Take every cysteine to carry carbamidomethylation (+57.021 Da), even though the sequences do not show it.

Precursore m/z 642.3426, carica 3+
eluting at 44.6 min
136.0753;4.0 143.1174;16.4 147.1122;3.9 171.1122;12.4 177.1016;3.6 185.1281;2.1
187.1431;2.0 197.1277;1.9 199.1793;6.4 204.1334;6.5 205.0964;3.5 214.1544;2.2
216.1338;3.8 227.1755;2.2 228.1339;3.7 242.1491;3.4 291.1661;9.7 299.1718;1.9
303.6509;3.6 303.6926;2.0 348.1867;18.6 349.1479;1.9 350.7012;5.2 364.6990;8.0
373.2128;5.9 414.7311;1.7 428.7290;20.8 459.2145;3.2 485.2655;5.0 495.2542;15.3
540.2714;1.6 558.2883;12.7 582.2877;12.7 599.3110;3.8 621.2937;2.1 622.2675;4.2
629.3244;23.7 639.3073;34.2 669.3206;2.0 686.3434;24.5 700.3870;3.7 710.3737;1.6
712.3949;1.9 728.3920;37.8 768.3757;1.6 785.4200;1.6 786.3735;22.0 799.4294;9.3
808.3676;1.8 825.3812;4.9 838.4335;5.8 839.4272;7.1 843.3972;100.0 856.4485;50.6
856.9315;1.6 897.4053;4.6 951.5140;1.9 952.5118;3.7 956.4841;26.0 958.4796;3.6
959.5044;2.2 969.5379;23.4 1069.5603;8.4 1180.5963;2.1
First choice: AVSKGDAVQLIGFGSFGSGK
Est. probability: 0.99
Elemental formula: C86H137N23O27 | Monoisotopic mass: 1924.0054 Da | Mass error: +0.3 ppm | Share of listed intensity explained: 85% | From protein: Bacterial DNA-binding family protein (hupB, A0A081V8L5) | Position in protein: 35-54 | Precursor neutral mass: 1924.006 Da
Assigned peaks: 143.12 -> a2; 147.11 -> y1; 171.11 -> b2; 177.10 -> internal GF-CO; 199.18 -> internal LI-CO; 204.13 -> y2; 205.10 -> internal GF; 214.15 -> internal QL-CO; 216.13 -> internal SK; 227.18 -> internal LI; 228.13 -> internal VQ; 242.15 -> internal QL; 291.17 -> y3; 299.17 -> internal AVQ; 348.19 -> y4; 349.15 -> internal GFGS; 364.70 -> b8++; 428.73 -> b9++; 485.27 -> b10++; 495.25 -> y5; 540.27 -> b6-H2O; 558.29 -> b6; 582.29 -> y6; 599.31 -> y12++; 621.29 -> y7-H2O; 629.32 -> b7; 639.31 -> y7; 710.37 -> b8-H2O; 728.39 -> b8; 786.37 -> y8; 825.38 -> y9-H2O; 838.43 -> b9-H2O; 839.43 -> b9-NH3; 843.40 -> y9; 856.45 -> b9; 951.51 -> b10-H2O; 952.51 -> b10-NH3; 956.48 -> y10; 969.54 -> b10; 1069.56 -> y11; 1180.60 -> y12-NH3

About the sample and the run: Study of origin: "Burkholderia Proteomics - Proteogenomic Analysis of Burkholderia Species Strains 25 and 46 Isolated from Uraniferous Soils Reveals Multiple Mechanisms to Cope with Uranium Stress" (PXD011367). The sample analysed here came from Burkholderia sp. H5.7(2011). Recorded for this sample: strain: SRS-46; genome: SAMN08567954; material: cells; treatment: uranyl nitrate; dose: 1000 µM uranium; time: 1 day; medium: 4 M medium with 0.04% yeast extract. Peptides were generated by digestion with trypsin. Tandem mass spectra were obtained on Q Exactive.